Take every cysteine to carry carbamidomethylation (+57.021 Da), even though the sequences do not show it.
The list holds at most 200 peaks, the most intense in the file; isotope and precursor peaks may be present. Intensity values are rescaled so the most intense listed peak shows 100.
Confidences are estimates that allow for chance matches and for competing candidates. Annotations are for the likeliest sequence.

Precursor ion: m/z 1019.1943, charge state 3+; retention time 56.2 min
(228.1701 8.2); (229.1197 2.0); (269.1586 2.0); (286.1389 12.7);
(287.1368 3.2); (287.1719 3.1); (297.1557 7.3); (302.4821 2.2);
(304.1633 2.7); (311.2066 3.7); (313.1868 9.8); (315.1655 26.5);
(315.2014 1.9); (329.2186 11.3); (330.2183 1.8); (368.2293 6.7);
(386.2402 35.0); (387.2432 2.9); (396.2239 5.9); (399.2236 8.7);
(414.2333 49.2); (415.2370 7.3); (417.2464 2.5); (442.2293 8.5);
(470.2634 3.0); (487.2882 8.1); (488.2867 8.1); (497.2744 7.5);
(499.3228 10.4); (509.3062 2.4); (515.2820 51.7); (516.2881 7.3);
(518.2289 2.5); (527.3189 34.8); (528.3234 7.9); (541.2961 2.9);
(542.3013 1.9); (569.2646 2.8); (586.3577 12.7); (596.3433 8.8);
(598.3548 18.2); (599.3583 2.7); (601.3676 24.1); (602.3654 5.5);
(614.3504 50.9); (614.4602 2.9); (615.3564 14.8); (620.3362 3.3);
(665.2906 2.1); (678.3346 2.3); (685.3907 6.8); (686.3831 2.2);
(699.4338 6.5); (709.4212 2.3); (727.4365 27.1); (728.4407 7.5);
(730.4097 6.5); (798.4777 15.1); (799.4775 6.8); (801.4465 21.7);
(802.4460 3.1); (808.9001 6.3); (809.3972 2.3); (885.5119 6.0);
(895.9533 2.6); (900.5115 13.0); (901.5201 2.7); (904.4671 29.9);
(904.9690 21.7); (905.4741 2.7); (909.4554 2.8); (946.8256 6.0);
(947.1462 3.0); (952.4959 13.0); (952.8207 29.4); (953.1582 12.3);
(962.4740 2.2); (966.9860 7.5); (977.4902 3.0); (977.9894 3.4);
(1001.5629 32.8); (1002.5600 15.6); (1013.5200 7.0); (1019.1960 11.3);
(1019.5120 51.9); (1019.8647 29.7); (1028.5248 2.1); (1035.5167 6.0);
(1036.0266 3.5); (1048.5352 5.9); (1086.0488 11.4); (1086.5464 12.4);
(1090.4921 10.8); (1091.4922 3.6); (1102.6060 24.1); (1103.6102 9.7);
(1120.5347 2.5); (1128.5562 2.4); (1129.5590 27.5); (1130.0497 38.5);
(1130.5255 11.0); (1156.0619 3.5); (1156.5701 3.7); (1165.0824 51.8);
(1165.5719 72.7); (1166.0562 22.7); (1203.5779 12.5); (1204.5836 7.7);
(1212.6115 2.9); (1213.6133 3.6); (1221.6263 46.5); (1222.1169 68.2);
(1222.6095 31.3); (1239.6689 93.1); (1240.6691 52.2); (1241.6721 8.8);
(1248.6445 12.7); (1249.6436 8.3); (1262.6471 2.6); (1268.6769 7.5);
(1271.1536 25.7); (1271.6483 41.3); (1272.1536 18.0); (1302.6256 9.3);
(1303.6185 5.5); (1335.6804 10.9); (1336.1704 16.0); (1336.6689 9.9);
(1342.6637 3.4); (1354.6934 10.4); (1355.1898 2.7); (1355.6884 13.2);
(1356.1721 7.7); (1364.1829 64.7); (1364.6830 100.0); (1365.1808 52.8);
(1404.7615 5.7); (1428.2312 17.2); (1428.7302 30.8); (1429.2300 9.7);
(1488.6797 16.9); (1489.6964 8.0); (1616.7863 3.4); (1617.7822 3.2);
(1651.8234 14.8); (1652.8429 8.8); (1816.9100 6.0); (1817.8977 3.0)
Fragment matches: 228.1701 VK internal; 229.1197 EV internal; 286.1389 GEV internal; 287.1368 y2-NH3; 297.1557 KGE-H2O internal; 304.1633 y2; 311.2066 b3-H2O; 315.1655 KGE internal; 329.2186 b3; 368.2293 b4-H2O; 386.2402 b4; 387.2432 b4 isotope; 399.2236 GEVI internal; 414.2333 VKGE internal; 415.2370 VKGE internal isotope; 417.2464 y3; 487.2882 a5; 497.2744 b5-H2O; 515.2820 b5; 516.2881 b5 isotope; 586.3577 a6; 596.3433 b6-H2O; 601.3676 y5; 602.3654 y5 isotope; 614.3504 b6; 615.3564 b6 isotope; 620.3362 y11^2+; 709.4212 b7-H2O; 727.4365 b7; 728.4407 b7 isotope; 730.4097 y6; 798.4777 b8; 799.4775 b8 isotope; 801.4465 y7; 802.4460 y7 isotope; 885.5119 b9; 895.9533 y16-NH3^2+; 900.5115 y8; 901.5201 y8 isotope; 904.4671 y16^2+; 904.9690 y16^2+ isotope; 905.4741 y16^2+ 2nd isotope; 952.4959 y26^3+; 977.4902 b18^2+; 977.9894 b18^2+ isotope; 1001.5629 y9; 1002.5600 y9 isotope; 1013.5200 p-NH3^3+; 1019.1960 p^3+; 1035.5167 y18^2+; 1036.0266 y18^2+ isotope; 1086.0488 y19^2+; 1086.5464 y19^2+ isotope; 1102.6060 y10; 1103.6102 y10 isotope; 1129.5590 y20^2+; 1156.0619 y21-H2O^2+; 1156.5701 y21-H2O^2+ isotope; 1165.0824 y21^2+; 1212.6115 y22-H2O^2+; 1221.6263 y22^2+; 1239.6689 y11; 1240.6691 y11 isotope; 1241.6721 y11 2nd isotope; 1248.6445 b12; 1249.6436 b12 isotope; 1262.6471 y23-NH3^2+; 1271.1536 y23^2+; 1271.6483 y23^2+ isotope; 1272.1536 y23^2+ 2nd isotope; 1335.6804 y24^2+; 1336.1704 y24^2+ isotope; 1336.6689 y24^2+ 2nd isotope; 1354.6934 y12; 1355.6884 y12 isotope; 1364.1829 y25^2+; 1364.6830 y25^2+ isotope; 1365.1808 y25^2+ 2nd isotope; 1404.7615 b13; 1428.2312 y26^2+; 1428.7302 y26^2+ isotope; 1429.2300 y26^2+ 2nd isotope; 1651.8234 y15; 1816.9100 b17
Proposed sequence: TVKGEVIASTFDRPAEDHTTVAELAIER [confident, 99%]
Mods: none
Bonds covered: 21 of 27
Stretches of unproven order: T1-V2, F11-D12, P14-E16, L24-A25, E27-R28

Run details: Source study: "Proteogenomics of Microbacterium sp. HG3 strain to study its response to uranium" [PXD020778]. Species sampled: Microbacterium sp. Recorded for this sample: strain: HG3. Proteins were proteolysed with trypsin. The mass spectrometer used for acquisition was Q Exactive HF.